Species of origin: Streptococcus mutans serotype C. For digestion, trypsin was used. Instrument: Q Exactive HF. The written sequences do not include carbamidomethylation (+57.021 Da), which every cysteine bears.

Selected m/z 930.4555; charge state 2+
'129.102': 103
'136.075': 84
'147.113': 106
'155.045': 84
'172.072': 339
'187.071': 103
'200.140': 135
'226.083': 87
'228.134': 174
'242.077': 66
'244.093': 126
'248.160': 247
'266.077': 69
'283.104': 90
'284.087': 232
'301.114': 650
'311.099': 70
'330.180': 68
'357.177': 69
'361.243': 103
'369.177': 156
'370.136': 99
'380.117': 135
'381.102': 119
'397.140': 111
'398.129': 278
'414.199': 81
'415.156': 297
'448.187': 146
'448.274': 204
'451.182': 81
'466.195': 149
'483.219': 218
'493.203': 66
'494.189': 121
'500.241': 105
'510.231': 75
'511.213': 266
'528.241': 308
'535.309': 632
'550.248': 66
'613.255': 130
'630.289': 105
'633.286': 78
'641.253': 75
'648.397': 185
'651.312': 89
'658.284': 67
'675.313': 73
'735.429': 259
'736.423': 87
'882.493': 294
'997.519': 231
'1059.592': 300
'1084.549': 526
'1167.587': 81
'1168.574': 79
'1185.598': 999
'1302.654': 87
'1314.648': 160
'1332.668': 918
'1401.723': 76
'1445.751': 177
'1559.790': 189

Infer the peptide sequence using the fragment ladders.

The uncharged mass of the precursor at m/z 930.4555 (2+) is 1858.896 Da.

y ions, from the C-terminus, starting at water plus a proton (19.018):
y1 147.113: +128.095 = K
y2 248.160: +101.047 = T
y3 361.243: +113.083 = L/I
y4 448.274: +87.031 = S
y5 535.309: +87.035 = S
y6 648.397: +113.088 = L/I
y7 735.429: +87.032 = S
y8 882.493: +147.064 = F
y9 997.519: +115.026 = D
y10 1084.549: +87.030 = S
y11 1185.598: +101.049 = T
y12 1332.668: +147.070 = F
y13 1445.751: +113.083 = L/I
y14 1559.790: +114.039 = N
From: last y ion; to: whole peptide (MH+); difference: 300.11 = a gap that could be H + Y, or N + W

Start at 1.007 (a proton) and follow the b series from the N-terminus:
b2 172.072: +171.065 = a gap that could be G + N
b3 301.114: +129.042 = E
b4 415.156: +114.042 = N
b5 528.241: +113.085 = L/I
b6 675.313: +147.072 = F

Sequence with mass gaps: <171.065>ENLFTSDFSLSSLTK. L stands for leucine or isoleucine, which have the same mass.

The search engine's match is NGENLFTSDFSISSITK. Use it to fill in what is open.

NG accounts for the 171.065 gap (calc. 171.064).
The peptide's calculated mass is 1858.895 Da.

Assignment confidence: 99%
Explained peaks:
y1: 147.113
y2: 248.160
y3: 361.243
y4: 448.274
y5: 535.309
y6: 648.397
y7: 735.429
y8: 882.493
y9: 997.519
y10: 1084.549
y11: 1185.598
y12: 1332.668
y13: 1445.751
y14: 1559.790
b2: 172.072
b3: 301.114
b4: 415.156
b5: 528.241
b6: 675.313
y1-H2O: 129.102
y11-H2O: 1167.587
y11-NH3: 1168.574
y12-H2O: 1314.648
b2-NH3: 155.045
b3-H2O: 283.104
b3-NH3: 284.087
b4-NH3: 398.129
b5-H2O: 510.231
b5-NH3: 511.213
b6-NH3: 658.284
internal GE: 187.071
internal NL-CO: 200.140
internal EN-H2O: 226.083
internal NL: 228.134
internal EN: 244.093
internal ENL: 357.177
internal GENL: 414.199
internal FTSD: 451.182